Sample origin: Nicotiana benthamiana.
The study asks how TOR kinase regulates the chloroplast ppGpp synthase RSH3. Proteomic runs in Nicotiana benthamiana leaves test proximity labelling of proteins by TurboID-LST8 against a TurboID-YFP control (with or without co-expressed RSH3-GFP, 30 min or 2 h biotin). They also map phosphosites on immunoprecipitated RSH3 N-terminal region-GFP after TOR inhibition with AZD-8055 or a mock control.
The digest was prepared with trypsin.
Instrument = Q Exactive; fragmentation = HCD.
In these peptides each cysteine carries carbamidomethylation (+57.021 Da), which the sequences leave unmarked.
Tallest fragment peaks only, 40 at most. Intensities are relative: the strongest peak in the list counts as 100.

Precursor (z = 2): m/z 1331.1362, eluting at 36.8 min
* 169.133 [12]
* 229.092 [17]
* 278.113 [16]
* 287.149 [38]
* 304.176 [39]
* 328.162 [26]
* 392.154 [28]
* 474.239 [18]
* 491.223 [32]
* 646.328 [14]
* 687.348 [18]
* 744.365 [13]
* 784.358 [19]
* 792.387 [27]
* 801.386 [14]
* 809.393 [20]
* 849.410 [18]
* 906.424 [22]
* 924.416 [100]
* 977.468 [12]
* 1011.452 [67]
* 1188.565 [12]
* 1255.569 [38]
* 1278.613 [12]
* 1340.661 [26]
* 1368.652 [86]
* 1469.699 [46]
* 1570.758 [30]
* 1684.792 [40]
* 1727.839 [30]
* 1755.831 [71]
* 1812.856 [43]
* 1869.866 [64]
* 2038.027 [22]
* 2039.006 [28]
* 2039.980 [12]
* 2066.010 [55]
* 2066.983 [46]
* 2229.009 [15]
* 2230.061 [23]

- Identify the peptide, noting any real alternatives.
  FRPSSAYDSPFLTTNAGGPVYNNVS (99%)

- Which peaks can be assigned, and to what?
  229.092 -> int(NN) | 278.113 -> int(YN) | 287.149 -> b2-NH3 | 304.176 -> b2 | 328.162 -> int(NNV) | 392.154 -> int(YNN) | 491.223 -> int(VYNN) | 646.328 -> b6 | 687.348 -> int(PVYNNV) | 792.387 -> y7 | 809.393 -> b7 | 849.410 -> y8 | 906.424 -> y9 | 924.416 -> b8 | 977.468 -> y10 | 1011.452 -> b9 | 1255.569 -> b11 | 1278.613 -> b24 2+ | 1340.661 -> a12 | 1368.652 -> b12 | 1469.699 -> b13 | 1570.758 -> b14 | 1684.792 -> b15 | 1727.839 -> a16 | 1755.831 -> b16 | 1812.856 -> b17 | 1869.866 -> b18 | 2066.010 -> b20

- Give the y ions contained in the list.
  y7, y8, y9 and y10.

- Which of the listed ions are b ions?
  b2, b6, b7, b8, b9, b11, b12, b13, b14, b15, b16, b17, b18, b20 and b24.